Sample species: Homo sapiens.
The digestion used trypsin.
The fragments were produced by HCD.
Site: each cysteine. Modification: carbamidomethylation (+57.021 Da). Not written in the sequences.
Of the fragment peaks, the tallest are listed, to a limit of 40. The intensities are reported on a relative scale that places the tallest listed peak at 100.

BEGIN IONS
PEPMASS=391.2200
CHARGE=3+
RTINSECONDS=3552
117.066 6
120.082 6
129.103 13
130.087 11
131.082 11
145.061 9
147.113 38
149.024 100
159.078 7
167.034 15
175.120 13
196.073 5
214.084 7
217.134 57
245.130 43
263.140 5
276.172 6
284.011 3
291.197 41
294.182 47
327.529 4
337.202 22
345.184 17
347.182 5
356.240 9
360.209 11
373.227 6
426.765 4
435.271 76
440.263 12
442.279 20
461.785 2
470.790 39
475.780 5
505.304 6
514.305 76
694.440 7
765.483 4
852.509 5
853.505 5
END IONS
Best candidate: GSSASALRPGLR
Chance of being right: 0.90
Could also be: -
Calculated mass: 1170.6469 Da
Error: -7.5 ppm
Matched intensity: 36%
Fragment ions:
- a2, 117.07
- b2, 145.06
- y1, 175.12
- b3-H2O, 214.08
- y6(2+), 356.24
- y8(2+), 435.27
- y4, 442.28
- y9-H2O(2+), 461.79
- y9(2+), 470.79
- y10-H2O(2+), 505.30
- y10(2+), 514.31
- y6-NH3, 694.44
- y7-NH3, 765.48
- y8-NH3, 852.51